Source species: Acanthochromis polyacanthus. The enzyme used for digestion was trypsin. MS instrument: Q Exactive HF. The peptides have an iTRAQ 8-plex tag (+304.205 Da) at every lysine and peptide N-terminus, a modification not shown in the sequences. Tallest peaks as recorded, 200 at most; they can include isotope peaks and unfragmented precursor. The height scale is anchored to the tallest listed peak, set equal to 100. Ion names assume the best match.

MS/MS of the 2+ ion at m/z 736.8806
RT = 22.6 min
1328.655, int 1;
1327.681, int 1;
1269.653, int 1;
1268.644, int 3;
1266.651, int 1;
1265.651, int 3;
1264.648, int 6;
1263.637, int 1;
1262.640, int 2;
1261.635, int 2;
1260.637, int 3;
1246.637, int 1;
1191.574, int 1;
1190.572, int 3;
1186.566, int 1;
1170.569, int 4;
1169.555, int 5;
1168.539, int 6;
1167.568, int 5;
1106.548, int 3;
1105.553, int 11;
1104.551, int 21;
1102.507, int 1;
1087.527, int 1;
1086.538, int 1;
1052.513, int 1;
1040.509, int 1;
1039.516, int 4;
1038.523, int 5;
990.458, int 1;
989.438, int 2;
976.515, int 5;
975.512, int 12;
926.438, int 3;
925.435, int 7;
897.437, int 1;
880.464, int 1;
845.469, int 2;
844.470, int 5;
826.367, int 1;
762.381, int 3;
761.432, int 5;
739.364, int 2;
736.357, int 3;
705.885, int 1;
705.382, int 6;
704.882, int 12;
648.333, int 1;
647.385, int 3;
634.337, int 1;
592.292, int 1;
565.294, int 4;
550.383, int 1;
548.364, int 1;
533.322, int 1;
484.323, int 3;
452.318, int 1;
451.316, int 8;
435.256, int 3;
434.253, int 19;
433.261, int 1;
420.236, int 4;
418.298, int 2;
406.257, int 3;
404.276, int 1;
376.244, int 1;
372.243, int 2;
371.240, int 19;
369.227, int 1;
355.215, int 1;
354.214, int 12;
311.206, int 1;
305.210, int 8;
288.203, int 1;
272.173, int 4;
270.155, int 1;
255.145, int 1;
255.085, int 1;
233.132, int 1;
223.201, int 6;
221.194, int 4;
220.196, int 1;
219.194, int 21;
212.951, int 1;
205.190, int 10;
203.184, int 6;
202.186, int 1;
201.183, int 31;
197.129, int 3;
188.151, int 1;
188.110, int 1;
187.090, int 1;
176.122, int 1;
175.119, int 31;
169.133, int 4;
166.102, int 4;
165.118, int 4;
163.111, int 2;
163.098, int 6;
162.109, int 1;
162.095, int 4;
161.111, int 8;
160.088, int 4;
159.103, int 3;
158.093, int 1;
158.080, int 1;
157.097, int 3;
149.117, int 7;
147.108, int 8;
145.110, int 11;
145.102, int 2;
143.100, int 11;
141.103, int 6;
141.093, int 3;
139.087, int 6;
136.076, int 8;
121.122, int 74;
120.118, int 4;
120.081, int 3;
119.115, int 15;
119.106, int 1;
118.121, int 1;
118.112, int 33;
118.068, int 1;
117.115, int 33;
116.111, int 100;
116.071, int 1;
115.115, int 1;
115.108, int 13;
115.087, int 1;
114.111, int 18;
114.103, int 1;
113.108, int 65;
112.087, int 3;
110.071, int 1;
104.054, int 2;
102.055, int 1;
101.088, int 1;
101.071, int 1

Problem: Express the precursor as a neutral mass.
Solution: A neutral mass of 1471.747 Da follows from (m/z − 1.00728) × 2.

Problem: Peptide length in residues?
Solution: 9 residues long.

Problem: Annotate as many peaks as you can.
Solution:
- 116.111: reporter
- 121.122: reporter
- 113.108: reporter
- 117.115: reporter
- 118.112: reporter
- 175.119: y_1+
- 434.253: b_1+
- 371.240: y_3+
- 114.111: reporter
- 119.115: reporter
- 115.108: reporter
- 704.882: p-CH4SO++
- 354.214: y_3-NH3+
- 975.512: y_8-CH4SO+
- 305.210: cleaved tag
- 136.076: imm(Y)
- 925.435: b_5-CH4SO+
- 705.382: p-CH4SO++ iso1
- 976.515: y_8-CH4SO+ iso1
- 844.470: y_7-CH4SO+
- 1038.523: b_6-CH4SO+
- 761.432: y_6+
- 565.294: b_2+
- 120.118: reporter
- 112.087: imm(R-NH3)
- 647.385: y_5+
- 484.323: y_4+
- 406.257: a_1+
- 435.256: b_1+ iso1
- 926.438: b_5-CH4SO+ iso1
- 372.243: y_3+ iso1
- 845.469: y_7-CH4SO+ iso1
- 989.438: b_5+
- 104.054: imm(M)
- 705.885: p-CH4SO++ iso2
- 158.093: y_1-NH3+
- 102.055: imm(E)
- 355.215: y_3-NH3+ iso1
- 648.333: b_3-CH4SO+
- 119.106: reporter
- 176.122: y_1+ iso1
- 1102.507: b_6+
- 118.121: reporter
- 826.367: b_4+
- 115.115: reporter
- 114.103: reporter

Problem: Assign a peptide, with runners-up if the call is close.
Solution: EMM[+15.9949]NYIPVR
Chance of being right: 98%

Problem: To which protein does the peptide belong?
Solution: High mobility group-T protein-like (A0A3Q1GMG2), residues 73 to 81.